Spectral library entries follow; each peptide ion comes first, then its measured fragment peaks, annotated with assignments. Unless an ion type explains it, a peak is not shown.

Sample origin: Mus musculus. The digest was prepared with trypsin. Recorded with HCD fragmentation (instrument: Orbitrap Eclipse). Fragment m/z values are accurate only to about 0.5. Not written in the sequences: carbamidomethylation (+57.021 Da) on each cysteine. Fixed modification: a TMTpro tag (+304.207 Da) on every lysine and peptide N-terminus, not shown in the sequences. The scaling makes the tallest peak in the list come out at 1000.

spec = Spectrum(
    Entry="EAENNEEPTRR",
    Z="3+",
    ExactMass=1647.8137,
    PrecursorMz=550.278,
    peaks=[(265.28, 618, "y4++"), (329.98, 431, "y5++"), (434.44, 497, "b1"), (451.33, 491, "y7++"), (505.21, 842, "b2"), (508.27, 319, "y8++"), (529.48, 555, "y4"), (544.63, 1000, "precursor-H2O+++"), (608.36, 443, "y10++"), (634.52, 380, "b3"), (737.90, 607, "b10++")]
)
Certainty: secure

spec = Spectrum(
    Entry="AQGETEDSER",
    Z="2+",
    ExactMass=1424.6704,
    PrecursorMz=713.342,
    peaks=[(287.16, 79, "y2-NH3"), (304.16, 143, "y2"), (348.27, 66, "a1"), (373.39, 76, "y3-H2O"), (376.34, 265, "b1"), (391.27, 1000, "y3"), (392.08, 71, "y3 isotope"), (504.23, 128, "b2"), (506.33, 193, "y4"), (561.55, 127, "b3"), (690.32, 93, "b4"), (736.51, 372, "y6"), (791.69, 91, "b5"), (920.57, 171, "b6"), (922.61, 144, "y8"), (1035.69, 520, "b7"), (1050.59, 209, "y9"), (1251.88, 253, "b9")]
)
Certainty: secure

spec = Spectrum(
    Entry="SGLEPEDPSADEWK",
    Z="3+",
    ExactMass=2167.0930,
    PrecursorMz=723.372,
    peaks=[(392.36, 157, "b1"), (449.33, 130, "b2"), (451.40, 1000, "y1"), (452.39, 170, "y1 isotope"), (534.49, 107, "a3"), (562.55, 377, "b3"), (563.53, 73, "b3 isotope"), (626.45, 73, "y8++"), (637.71, 899, "y2"), (663.56, 156, "a4"), (766.54, 174, "y3 or b12++"), (881.69, 295, "y4"), (882.68, 100, "y4 isotope"), (917.68, 193, "b6"), (952.63, 101, "y5"), (953.50, 61, "y5 isotope"), (1032.80, 667, "b7"), (1033.94, 431, "b7 isotope"), (1039.76, 77, "y6"), (1136.96, 74, "y7"), (1137.94, 63, "y7 isotope")]
)
Certainty: secure

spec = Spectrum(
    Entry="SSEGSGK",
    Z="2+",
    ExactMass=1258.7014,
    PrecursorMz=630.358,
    peaks=[(392.40, 393, "b1"), (451.38, 232, "a2 or y1"), (462.43, 157, "b2-NH3"), (479.51, 122, "b2"), (508.54, 277, "y2"), (580.45, 144, "a3"), (590.30, 53, "b3-H2O"), (595.52, 116, "y3"), (608.50, 363, "b3"), (621.47, 1000, "precursor-H2O++"), (652.50, 429, "y4"), (665.42, 157, "b4"), (724.54, 72, "a5"), (752.48, 250, "b5"), (781.64, 161, "y5"), (868.74, 335, "y6")]
)
Certainty: secure

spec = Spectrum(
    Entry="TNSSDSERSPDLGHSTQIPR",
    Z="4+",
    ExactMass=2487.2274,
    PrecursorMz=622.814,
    peaks=[(255.17, 157, "y2-NH3"), (272.18, 166, "y2"), (385.39, 98, "y3"), (406.42, 57, "b1"), (419.99, 251, "y7++"), (505.05, 211, "y9++"), (513.43, 125, "y4"), (520.39, 89, "b2"), (614.51, 600, "y5"), (618.69, 542, "precursor-H2O++++"), (701.54, 866, "y6"), (702.51, 251, "y6 isotope"), (741.19, 1000, "b11++"), (797.75, 222, "b12++"), (809.52, 126, "b5"), (826.02, 974, "b13++"), (838.64, 80, "y7"), (895.57, 57, "y8"), (984.98, 51, "y18++"), (1008.76, 46, "y9"), (1042.41, 209, "y19++")]
)
Certainty: secure

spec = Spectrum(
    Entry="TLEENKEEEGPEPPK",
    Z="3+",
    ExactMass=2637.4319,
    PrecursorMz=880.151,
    peaks=[(406.22, 89, "b1"), (451.35, 197, "y1"), (548.55, 219, "y2"), (549.46, 48, "y2 isotope"), (645.57, 1000, "y3"), (646.72, 192, "y3 isotope"), (662.55, 62, "b6++"), (727.24, 90, "b7++"), (777.45, 152, "b4"), (791.48, 171, "b8++"), (856.12, 223, "b9++"), (871.83, 91, "y5"), (884.50, 179, "b10++"), (928.84, 231, "y6"), (929.69, 65, "y6 isotope"), (997.77, 289, "b12++"), (1057.78, 74, "y7")]
)
Certainty: secure